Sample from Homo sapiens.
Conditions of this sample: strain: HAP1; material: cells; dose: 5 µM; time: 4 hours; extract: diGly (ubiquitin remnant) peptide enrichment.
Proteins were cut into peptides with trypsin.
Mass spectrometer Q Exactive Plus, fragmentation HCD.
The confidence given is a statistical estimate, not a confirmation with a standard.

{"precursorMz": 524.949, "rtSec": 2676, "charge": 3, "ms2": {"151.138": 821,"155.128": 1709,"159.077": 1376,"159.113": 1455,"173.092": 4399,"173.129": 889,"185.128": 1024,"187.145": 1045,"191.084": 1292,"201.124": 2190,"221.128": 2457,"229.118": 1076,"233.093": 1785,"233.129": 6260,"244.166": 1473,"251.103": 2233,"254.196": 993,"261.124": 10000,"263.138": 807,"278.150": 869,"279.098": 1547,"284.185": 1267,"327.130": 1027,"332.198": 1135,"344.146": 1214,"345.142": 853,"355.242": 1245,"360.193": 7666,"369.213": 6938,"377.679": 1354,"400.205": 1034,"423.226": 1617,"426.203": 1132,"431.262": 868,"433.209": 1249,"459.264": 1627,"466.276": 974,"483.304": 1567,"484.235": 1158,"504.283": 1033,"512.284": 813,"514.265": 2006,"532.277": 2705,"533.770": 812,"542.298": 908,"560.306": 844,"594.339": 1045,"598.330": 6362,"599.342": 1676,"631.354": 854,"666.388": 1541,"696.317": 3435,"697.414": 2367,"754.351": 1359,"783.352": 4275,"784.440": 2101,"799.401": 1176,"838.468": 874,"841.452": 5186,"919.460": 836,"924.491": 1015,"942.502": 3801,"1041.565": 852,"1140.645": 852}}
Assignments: 155.128 -> y_1 | 254.196 -> y_2 | 355.242 -> y_3 | 483.304 -> y_4 | 598.330 -> y_5 | 784.440 -> y_7 | 841.452 -> y_8 | 942.502 -> y_9 | 1041.565 -> y_10 | 1140.645 -> y_11 | 173.092 -> b_2 | 433.209 -> b_4 | 532.277 -> b_5 | 631.354 -> b_6 | 466.276 -> y_4-NH3 | 924.491 -> y_9-H2O | 512.284 -> y_10-H2O^2 | 514.265 -> b_5-H2O | 504.283 -> a_5 | 327.130 -> DQT-H2O internal | 345.142 -> DQT internal | 360.193 -> PYV internal | 459.264 -> PYVV internal | 560.306 -> PYVVT internal
Sequences that fit:
#1 TAPYVVTGSVDQTVK[Label:13C(6)15N(2)]: secure, 99%
Modified residues: a heavy SILAC label on K15; Molecular formula: C63[13C]6H113N15[15N]2O24; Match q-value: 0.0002; Protein: Platelet-activating factor acetylhydrolase IB subunit beta (PAFAH1B1, P43034); Position in protein: 391-405; Taxon: Homo sapiens